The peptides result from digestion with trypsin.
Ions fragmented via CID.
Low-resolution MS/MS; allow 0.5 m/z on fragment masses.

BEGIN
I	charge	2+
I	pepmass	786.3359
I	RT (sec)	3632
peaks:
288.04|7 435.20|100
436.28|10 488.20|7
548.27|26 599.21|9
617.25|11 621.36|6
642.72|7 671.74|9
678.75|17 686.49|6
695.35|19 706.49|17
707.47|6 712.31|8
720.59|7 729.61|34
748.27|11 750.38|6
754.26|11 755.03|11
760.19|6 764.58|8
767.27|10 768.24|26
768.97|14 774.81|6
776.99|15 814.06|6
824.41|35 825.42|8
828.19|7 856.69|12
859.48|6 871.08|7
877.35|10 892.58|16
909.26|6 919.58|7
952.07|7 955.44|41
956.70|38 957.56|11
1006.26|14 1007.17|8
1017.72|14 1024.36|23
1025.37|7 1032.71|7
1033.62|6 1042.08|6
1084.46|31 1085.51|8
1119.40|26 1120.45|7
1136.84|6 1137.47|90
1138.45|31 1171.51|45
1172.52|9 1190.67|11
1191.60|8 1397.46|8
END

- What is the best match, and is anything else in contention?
  #1 DGDLSEMEM[Oxidation]IPYR	secure

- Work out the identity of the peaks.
  435.20 (y3) | 1137.47 (b10) | 1171.51 (y9) | 955.44 (y7) | 824.41 (y6) | 1084.46 (y8) | 1138.45 (b10 isotope) | 548.27 (y4) | 1119.40 (b10-18) | 1024.36 (b9) | 695.35 (y5) | 1006.26 (b9-18) | 617.25 (b6) | 748.27 (b7) | 877.35 (b8) | 436.28 (y3 isotope) | 599.21 (b6-18) | 1172.52 (y9 isotope) | 1085.51 (y8 isotope) | 1007.17 (b9-18 isotope) | 825.42 (y6 isotope) | 1397.46 (b12) | 1025.37 (b9 isotope) | 288.04 (b3) | 488.20 (b5) | 642.72 (y10^2+)

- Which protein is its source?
  [FeFe] hydrogenase, group B1/B3 (SAMN02745229_01661, A0A1M5YPX9, Butyrivibrio fibrisolvens), residues 30 to 42.